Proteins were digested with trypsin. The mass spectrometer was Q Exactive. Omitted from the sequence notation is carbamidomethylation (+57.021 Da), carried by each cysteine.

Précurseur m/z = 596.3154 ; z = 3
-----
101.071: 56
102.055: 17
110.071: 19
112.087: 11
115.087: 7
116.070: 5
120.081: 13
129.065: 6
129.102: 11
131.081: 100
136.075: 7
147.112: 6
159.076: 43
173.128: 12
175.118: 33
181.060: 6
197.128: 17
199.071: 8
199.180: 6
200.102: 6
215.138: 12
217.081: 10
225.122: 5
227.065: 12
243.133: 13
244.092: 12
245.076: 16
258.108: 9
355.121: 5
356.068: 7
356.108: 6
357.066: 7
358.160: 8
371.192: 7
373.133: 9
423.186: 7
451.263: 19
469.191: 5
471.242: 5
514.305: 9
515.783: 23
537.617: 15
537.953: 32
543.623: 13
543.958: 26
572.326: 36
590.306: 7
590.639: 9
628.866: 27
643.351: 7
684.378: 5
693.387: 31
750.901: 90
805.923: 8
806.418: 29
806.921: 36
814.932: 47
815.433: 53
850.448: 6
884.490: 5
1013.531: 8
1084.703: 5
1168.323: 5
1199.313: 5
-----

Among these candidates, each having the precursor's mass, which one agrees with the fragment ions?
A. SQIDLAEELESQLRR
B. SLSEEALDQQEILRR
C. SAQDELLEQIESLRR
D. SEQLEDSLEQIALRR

Answer: C

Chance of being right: 99%
Fragment ions: 101.071 imm Q, 102.055 imm E, 112.087 imm R-NH3, 131.081 a2, 159.076 b2, 175.118 y1, 199.071 internal-ES-H2O, 200.102 internal-AQ, 215.138 internal-EL-CO, 217.081 internal-ES, 225.122 internal-EL-H2O, 227.065 internal-DE-H2O, 243.133 internal-EL, 244.092 internal-QD, 245.076 internal-DE, 258.108 internal-EQ, 355.121 internal-QDE-H2O, 358.160 internal-DEL, 371.192 internal-LEQ, 373.133 internal-QDE, 451.263 y7 2+, 471.242 internal-DELL, 514.305 y4-NH3, 515.783 y8 2+, 543.623 y13 3+, 572.326 y9 2+, 590.306 prec-H2O 3+, 590.639 prec-NH3 3+, 628.866 y10 2+, 643.351 y5-NH3, 684.378 y11-H2O 2+, 693.387 y11 2+, 750.901 y12 2+, 805.923 y13-H2O 2+, 806.418 y13-NH3 2+, 806.921 y13-NH3 2+ M+1, 814.932 y13 2+, 815.433 y13 2+ M+1, 850.448 y14 2+, 884.490 y7-NH3, 1013.531 y8-NH3